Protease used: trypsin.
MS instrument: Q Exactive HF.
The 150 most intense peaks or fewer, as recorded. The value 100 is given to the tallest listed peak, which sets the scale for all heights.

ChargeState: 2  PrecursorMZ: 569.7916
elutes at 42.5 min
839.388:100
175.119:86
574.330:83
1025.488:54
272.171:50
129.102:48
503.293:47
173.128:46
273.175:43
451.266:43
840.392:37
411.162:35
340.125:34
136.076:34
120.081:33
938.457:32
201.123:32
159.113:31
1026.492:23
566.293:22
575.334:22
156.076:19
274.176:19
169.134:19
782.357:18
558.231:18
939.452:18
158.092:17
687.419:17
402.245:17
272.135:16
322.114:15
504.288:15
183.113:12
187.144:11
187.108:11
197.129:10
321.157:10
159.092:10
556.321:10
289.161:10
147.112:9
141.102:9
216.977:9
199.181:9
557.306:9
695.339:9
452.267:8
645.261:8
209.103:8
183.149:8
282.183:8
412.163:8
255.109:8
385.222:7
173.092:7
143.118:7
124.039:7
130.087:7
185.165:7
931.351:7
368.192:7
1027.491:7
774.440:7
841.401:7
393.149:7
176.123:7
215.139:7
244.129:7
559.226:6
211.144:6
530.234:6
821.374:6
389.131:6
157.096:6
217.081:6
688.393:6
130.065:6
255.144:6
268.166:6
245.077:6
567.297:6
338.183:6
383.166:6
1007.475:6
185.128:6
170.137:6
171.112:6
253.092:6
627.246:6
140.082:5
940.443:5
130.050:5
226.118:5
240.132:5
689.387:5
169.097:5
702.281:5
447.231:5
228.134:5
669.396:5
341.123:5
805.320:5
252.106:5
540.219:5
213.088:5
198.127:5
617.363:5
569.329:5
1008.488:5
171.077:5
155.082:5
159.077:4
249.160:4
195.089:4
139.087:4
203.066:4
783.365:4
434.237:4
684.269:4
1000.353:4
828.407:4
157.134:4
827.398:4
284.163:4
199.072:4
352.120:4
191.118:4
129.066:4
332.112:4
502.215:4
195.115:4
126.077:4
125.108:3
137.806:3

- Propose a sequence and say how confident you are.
  ISVGSEDLYR
Confidence: almost certain, 99%

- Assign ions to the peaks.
  immonium Y: 136.076
y1-NH3: 158.092
a2: 173.128
y1: 175.119
y1 13C: 176.123
b2-H2O: 183.113
b2: 201.123
internal-SVG-H2O: 226.118
internal-SVG: 244.129
b3-H2O: 282.183
y2-NH3: 321.157
y2: 338.183
internal-GSED: 389.131
y3-NH3: 434.237
y3: 451.266
y3 13C: 452.267
y4: 566.293
y4 13C: 567.297
y5: 695.339
y7-H2O: 821.374
y7: 839.388
y7 13C: 840.392
y7 13C2: 841.401
y8: 938.457
y9-H2O: 1007.475
y9: 1025.488
y9 13C: 1026.492
y9 13C2: 1027.491

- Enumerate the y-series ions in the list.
  y1, y2, y3, y4, y5, y7, y8 and y9.

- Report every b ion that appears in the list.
  b2.

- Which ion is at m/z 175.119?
  For m/z 175.119, the assignment is y1: the last residue (R), charge 1+.

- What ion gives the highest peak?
  m/z 839.388 is assigned as y7, that is, the last 7 residues (GSEDLYR), charge 1+.